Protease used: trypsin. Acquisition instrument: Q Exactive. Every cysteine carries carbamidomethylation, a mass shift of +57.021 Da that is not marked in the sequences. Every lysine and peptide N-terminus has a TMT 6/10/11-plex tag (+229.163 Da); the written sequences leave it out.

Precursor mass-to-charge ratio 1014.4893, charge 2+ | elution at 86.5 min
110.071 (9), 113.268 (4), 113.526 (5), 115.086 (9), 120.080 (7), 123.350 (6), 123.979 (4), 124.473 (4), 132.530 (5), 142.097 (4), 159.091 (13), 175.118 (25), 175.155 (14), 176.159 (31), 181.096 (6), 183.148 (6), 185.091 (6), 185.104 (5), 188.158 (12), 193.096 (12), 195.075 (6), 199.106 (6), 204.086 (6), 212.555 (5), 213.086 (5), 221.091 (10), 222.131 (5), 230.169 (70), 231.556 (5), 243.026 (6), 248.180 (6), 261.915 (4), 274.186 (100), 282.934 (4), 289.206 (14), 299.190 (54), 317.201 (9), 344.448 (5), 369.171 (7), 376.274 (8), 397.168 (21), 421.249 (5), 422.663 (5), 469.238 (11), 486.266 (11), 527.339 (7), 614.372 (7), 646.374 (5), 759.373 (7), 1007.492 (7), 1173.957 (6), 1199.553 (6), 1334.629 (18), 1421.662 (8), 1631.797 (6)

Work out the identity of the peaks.
120.080 F immonium, 159.091 W immonium, 175.118 y1, 230.169 cleaved tag, 274.186 y2, 369.171 a1, 397.168 b1, 469.238 y4-NH3, 486.266 y4, 759.373 y6, 1007.492 y8, 1334.629 y11, 1421.662 y12, 1631.797 y14

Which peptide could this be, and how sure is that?
S(+79.97)PLSPTETFSWPDVR (0.98)

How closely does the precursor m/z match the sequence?
We calculate m/z 1014.4875, so the error is +1.8 ppm.

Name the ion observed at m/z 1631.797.
The ion at m/z 1631.797 is y14, corresponding to the last 14 residues (PLSPTETFSWPDVR), charge 1+.